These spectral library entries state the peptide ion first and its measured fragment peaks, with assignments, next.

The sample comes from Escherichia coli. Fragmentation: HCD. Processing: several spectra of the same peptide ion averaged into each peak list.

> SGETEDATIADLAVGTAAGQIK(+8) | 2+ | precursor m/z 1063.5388
90.0947	36	?
101.0710	24	imm Q
102.0550	39	imm E
110.0712	28	?
120.0806	49	?
129.0656	14	internal-AG
129.1020	29	?
130.0496	14	?
136.0753	66	?
137.1161	43	y1-H2O
145.0604	33	b2
155.0811	15	?
155.1266	25	y1
159.0760	16	internal-GT
171.1124	16	internal-AV
175.1185	19	?
185.0916	18	?
186.0869	36	internal-GQ
187.1436	14	internal-TI-CO
195.0760	15	?
197.1280	20	internal-TI-H2O
201.1228	17	?
203.1021	18	?
212.1024	21	?
213.0864	49	?
215.1384	17	internal-TI
256.0920	15	b3-H2O
257.1235	30	internal-AGQ
268.2104	31	y2
270.1076	44	?
274.1026	44	b3
328.1613	15	internal-AAGQ
339.1290	17	?
346.1233	47	internal-TED
357.1394	34	b4-H2O
371.1912	26	internal-ADLA
375.1495	25	b4
378.2581	15	y3-H2O
379.2419	18	y3-NH3
381.1391	20	?
383.1910	18	?
399.1496	28	?
453.2901	73	y4
468.1717	17	?
468.2183	16	?
486.1820	28	b5-H2O
500.1973	15	?
504.1921	17	b5
524.3269	60	y5
583.1977	16	?
595.3640	43	y6
601.2084	25	b6-H2O
619.2189	18	b6
672.2454	18	b7-H2O
696.4117	24	y7
753.4331	100	y8
755.2818	20	?
773.2925	30	b8-H2O
852.5015	47	y9
923.5384	39	y10
1036.6219	25	y11
1151.6479	22	y12
1222.6849	40	y13
1335.7690	15	y14
Chance of being right: 0.99